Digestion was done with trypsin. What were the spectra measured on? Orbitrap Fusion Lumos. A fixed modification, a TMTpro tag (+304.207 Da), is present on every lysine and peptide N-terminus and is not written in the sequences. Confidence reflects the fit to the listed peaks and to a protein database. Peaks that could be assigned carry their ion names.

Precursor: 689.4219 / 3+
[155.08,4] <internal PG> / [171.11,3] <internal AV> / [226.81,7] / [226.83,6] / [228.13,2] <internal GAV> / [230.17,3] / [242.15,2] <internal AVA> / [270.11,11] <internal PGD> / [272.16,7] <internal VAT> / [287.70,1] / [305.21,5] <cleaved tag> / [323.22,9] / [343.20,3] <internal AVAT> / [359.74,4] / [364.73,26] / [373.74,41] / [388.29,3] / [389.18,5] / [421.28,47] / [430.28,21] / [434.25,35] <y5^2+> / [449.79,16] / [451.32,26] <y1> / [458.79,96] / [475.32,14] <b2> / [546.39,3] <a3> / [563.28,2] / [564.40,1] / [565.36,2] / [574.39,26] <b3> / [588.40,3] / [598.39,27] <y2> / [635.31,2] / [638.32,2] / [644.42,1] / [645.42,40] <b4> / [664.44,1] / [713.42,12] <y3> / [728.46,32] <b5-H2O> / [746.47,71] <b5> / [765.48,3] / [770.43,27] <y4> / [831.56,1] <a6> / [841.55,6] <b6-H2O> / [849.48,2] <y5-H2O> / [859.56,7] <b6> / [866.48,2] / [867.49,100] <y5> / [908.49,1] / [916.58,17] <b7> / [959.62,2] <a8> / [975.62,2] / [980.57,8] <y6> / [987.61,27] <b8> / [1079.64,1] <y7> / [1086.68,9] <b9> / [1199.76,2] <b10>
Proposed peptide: VAVATIGAVLPGDFK (very high, 99%)
Molecular formula: C84[13C]14H162N18[15N]4O25
Calculated monoisotopic mass: 2065.2433 Da
Error: +0.3 ppm
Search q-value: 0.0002
Stretches of unproven order: V1-A2